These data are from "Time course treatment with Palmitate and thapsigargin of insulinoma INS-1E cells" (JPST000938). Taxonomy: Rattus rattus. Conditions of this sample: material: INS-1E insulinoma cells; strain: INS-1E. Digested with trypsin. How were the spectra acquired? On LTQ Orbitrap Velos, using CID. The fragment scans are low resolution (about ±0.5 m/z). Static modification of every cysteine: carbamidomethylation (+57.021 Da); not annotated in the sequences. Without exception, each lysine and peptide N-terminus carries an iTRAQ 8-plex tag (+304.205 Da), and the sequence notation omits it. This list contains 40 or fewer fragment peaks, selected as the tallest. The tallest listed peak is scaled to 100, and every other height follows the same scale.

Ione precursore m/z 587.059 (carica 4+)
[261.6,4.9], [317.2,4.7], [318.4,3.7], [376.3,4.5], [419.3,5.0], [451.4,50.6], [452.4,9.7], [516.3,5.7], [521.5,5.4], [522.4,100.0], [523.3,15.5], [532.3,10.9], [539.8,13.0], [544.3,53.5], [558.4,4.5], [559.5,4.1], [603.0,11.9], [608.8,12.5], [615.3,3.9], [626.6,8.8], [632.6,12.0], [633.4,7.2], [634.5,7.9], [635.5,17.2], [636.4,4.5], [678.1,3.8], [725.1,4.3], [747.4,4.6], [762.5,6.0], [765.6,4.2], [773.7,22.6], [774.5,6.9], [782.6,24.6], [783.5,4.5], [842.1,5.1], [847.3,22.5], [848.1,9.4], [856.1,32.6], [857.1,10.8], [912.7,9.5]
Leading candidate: NLTEDNSQNQDFIAK 99%
Molecular formula: C86[13C]14H161N27[15N]2O35; Bond coverage: 9 of 14; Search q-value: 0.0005; Source protein: Ataxin-10 (Atxn10, Q9ER24); Location: 424-438; Neutral mass: 2344.207 Da; Stretches of unproven order: D5-N6, Q8-F12
Explained peaks:
mz,ion
522.4,y2
451.4,y1
856.1,b12 2+
782.6,y4 or b11 2+
635.5,y3
523.3,y2 isotope
539.8,b7 2+
532.3,b2
452.4,y1 isotope
912.7,b13 2+
634.5,y8 2+
633.4,b3
762.5,b4
419.3,b1
636.4,y3 isotope
765.6,y4-NH3
615.3,b3-H2O
678.1,y9 2+